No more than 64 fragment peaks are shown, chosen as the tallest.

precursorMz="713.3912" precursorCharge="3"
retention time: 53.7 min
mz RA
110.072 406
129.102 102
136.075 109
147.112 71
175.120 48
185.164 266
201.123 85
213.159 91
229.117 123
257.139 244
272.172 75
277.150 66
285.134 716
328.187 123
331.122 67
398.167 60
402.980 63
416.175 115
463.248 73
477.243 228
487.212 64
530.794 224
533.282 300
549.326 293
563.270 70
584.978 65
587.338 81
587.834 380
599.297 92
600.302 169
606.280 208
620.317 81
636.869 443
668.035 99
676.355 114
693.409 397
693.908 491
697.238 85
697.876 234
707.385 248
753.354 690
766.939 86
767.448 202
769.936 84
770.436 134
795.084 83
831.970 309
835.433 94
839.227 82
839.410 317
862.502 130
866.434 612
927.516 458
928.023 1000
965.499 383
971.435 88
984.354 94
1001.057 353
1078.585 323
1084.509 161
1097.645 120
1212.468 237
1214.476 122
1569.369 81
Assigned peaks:
175.120 y1
477.243 y5
606.280 y6
753.354 y7
866.434 y8
965.499 y9
1078.585 y10
769.936 y14++
927.516 y17++
1001.057 y18++
285.134 b2
416.175 b3
487.212 b4
600.302 b5
530.794 b9++
587.338 b10++
636.869 b11++
693.409 b12++
766.939 b13++
398.167 b3-H2O
257.139 a2
707.385 p-H2O+++
185.164 internal LV-CO
213.159 internal LV
110.072 imm. H
693.908 b12++ M+1
770.436 y14++ M+1
928.023 y17++ M+1
Best hit: HFMAIFKGKLVIFEGGTSR
Confidence: 0.99
Formula: C100H156N26O24S | Theoretical neutral mass: 2137.1507 Da | Share of listed intensity explained: 64% | Cleavages seen: 12 of 18 | Protein's organism: Homo sapiens | Stretches of unproven order: F6-K9, G15-S18

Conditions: Sample species: Homo sapiens. Enzymatic digestion was performed using trypsin. Ion dissociation was performed by HCD.